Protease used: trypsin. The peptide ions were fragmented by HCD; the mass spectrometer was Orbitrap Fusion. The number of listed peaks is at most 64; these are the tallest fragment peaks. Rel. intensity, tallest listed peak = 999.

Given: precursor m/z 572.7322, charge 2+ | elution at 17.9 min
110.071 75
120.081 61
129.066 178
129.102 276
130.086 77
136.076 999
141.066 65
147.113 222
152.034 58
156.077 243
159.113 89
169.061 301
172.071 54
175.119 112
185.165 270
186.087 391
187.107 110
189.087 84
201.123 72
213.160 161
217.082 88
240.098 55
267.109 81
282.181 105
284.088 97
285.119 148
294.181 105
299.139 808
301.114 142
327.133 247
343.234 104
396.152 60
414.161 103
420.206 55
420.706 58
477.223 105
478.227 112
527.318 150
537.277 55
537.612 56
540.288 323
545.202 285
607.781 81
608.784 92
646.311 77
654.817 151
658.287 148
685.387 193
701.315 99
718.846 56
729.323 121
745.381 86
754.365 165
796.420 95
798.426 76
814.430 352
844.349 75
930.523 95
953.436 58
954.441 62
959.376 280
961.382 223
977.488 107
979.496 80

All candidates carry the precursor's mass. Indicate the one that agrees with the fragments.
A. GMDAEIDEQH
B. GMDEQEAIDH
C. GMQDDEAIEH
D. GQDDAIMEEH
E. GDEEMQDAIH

D, i.e. GQDDAIMEEH. Count of matched b and y ions: 1 for A, 1 for B, 2 for C, 10 for D and 1 for E.

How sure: 99%
Matched peaks:
- imm. H, 110.071
- y1, 156.077
- b2-NH3, 169.061
- b2, 186.087
- y2-H2O, 267.109
- b3-NH3, 284.088
- y2, 285.119
- b3, 301.114
- y3-H2O, 396.152
- y3, 414.161
- y4, 545.202
- y5, 658.287
- y6, 729.323
- y7, 844.349
- y8, 959.376